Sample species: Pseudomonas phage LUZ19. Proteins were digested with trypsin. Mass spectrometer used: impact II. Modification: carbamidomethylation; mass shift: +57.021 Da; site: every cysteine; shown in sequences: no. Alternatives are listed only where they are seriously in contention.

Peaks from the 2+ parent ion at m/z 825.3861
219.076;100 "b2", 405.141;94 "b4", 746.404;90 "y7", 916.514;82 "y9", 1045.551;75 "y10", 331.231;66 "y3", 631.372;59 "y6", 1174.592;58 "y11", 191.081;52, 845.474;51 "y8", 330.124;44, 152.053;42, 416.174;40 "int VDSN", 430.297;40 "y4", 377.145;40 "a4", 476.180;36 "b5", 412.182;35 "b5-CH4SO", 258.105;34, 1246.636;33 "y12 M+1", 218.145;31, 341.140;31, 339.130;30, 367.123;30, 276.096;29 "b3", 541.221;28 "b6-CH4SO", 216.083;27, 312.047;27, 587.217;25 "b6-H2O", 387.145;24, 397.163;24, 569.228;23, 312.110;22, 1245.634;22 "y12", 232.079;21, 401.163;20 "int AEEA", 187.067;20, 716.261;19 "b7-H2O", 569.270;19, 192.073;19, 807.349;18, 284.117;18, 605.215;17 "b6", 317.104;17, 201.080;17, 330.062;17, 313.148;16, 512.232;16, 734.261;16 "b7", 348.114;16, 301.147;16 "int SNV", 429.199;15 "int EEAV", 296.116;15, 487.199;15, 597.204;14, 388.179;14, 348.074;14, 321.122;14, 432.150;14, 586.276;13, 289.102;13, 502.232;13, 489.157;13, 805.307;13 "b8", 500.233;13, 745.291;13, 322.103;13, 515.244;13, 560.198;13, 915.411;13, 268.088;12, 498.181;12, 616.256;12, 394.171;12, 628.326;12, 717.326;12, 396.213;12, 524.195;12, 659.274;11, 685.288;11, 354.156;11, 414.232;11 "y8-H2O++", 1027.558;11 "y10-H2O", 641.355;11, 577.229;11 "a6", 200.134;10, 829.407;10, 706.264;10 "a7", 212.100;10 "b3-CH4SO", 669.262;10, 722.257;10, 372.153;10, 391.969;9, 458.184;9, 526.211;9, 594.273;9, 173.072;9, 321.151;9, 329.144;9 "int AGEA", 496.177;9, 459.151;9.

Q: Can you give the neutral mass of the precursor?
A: Using (m/z − 1.00728) × 2, the mass is 1648.758 Da.

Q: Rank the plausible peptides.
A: M[+15.9949]AGEAEEAVDSNVLAK
Match confidence: very high, 99%
Close rivals: none

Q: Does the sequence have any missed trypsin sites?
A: Missed cleavages: none.

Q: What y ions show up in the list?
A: y3, y4, y6, y7, y8, y9, y10, y11 and y12.

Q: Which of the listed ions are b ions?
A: b2, b3, b4, b5, b6, b7 and b8.

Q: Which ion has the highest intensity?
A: That peak, m/z 219.076, is b2: the first 2 residues (MA), charge 1+.